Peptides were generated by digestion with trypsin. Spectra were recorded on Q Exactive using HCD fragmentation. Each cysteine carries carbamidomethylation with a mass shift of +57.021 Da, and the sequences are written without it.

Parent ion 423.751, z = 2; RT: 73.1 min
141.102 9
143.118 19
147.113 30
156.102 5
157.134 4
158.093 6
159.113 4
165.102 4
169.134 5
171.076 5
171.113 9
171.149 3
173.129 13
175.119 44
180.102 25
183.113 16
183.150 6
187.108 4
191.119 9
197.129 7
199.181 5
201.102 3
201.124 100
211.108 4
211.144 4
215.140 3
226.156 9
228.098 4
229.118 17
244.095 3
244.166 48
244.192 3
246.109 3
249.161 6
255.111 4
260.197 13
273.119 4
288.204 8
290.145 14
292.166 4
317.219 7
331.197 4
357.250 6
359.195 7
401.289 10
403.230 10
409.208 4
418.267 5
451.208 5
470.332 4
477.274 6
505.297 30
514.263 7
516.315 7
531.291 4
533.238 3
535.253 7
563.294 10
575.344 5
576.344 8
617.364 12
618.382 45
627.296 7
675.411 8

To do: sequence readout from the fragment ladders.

Neutral precursor mass: 845.487 Da, from m/z 423.751 at charge 2+.

y ladder from the C-terminus, baseline water + proton = 19.018:
y1 147.113: +128.095 = K
y2 260.197: +113.084 = L/I
y3 317.219: +57.022 = G
y4 418.267: +101.048 = T
y5 505.297: +87.030 = S
y6 618.382: +113.085 = L/I
Difference between MH+ and the last y ion: 228.11 = a mass that would fit D + L/I, or E + V, or M + P

Partial sequence: [gap 228.11]LSTGLK. Mass does not tell L from I, so L stands for either.

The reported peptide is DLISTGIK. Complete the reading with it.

DL weighs 228.111, for the gap of 228.11.
Whole peptide: calculated 845.486 Da, measured 845.487.

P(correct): 99%
Peak assignments: 147.113 y1; 260.197 y2; 317.219 y3; 418.267 y4; 505.297 y5; 618.382 y6; 229.118 b2; 211.108 b2-H2O; 201.124 a2; 228.098 internal STG-H2O; 246.109 internal STG; 359.195 internal ISTG